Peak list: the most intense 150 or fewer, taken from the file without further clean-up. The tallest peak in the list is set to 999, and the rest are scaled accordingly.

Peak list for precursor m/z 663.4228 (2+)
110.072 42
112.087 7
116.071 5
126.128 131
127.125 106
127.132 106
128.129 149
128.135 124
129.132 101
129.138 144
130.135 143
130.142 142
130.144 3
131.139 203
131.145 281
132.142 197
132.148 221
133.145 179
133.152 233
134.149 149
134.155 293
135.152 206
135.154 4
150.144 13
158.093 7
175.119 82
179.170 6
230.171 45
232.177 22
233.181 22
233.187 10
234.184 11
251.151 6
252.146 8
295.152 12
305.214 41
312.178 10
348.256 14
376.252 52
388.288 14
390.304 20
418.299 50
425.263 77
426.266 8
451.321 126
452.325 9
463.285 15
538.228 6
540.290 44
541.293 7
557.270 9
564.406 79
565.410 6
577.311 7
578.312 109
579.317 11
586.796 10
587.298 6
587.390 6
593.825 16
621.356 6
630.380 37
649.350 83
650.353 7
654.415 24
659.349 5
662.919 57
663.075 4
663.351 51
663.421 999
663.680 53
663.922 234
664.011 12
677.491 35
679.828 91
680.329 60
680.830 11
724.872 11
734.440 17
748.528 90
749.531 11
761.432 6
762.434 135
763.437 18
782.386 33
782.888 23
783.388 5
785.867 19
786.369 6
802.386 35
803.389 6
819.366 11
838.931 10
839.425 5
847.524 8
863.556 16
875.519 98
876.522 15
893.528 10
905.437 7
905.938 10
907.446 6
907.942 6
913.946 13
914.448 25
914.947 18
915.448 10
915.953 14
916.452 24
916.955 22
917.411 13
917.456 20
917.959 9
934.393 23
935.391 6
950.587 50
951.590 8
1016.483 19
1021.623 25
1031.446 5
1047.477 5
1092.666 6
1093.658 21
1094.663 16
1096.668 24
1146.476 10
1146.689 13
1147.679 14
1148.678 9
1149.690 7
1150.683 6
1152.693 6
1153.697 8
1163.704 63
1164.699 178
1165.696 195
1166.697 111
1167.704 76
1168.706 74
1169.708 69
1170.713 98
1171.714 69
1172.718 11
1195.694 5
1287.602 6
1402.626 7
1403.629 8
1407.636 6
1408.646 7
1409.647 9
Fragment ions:
| m/z | ion |
|---|---|
| 451.321 | y1 |
| 564.406 | y2 |
| 677.491 | y3 |
| 748.528 | y4 |
| 863.556 | y5 |
| 950.587 | y6 |
| 376.252 | b1 |
| 463.285 | b2 |
| 578.312 | b3 |
| 649.350 | b4 |
| 762.434 | b5 |
| 875.519 | b6 |
| 348.256 | a1 |
| 621.356 | a4 |
| 734.440 | a5 |
| 847.524 | a6 |
| 654.415 | precursor-H2O++ |
| 663.421 | precursor++ |
| 305.214 | tag ion |
| 126.128 | reporter |
| 127.125 | reporter |
| 127.132 | reporter |
| 128.129 | reporter |
| 128.135 | reporter |
| 129.132 | reporter |
| 129.138 | reporter |
| 130.135 | reporter |
| 130.142 | reporter |
| 130.144 | reporter |
| 131.139 | reporter |
| 131.145 | reporter |
| 132.142 | reporter |
| 132.148 | reporter |
| 133.145 | reporter |
| 133.152 | reporter |
| 134.149 | reporter |
| 134.155 | reporter |
| 135.152 | reporter |
| 135.154 | reporter |
| 452.325 | y1 isotope |
| 565.410 | y2 isotope |
| 579.317 | b3 isotope |
| 650.353 | b4 isotope |
| 663.922 | precursor++ isotope |
| 749.531 | y4 isotope |
| 763.437 | b5 isotope |
| 876.522 | b6 isotope |
| 951.590 | y6 isotope |
Ranked matches: {"[TMTpro]-ASDALLK[TMTpro]": "99%"}
Modified residues: a TMTpro tag on the N-terminus and a TMTpro tag on K7; Theoretical neutral mass: 1324.8211 Da; Precursor mass error: +7.5 ppm; Cleavages seen: 6 of 6; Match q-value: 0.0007; From protein: B-cell receptor-associated protein 29 (Bcap29, Q61334); Location: 193-199; Neutral mass: 1324.831 Da; Residues the ladder does not order: none

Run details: Sample species: Mus musculus. Experimental condition: material: heart tissue; fraction: 40. The protease here was trypsin. Fragmentation: HCD; instrument: Q Exactive HF.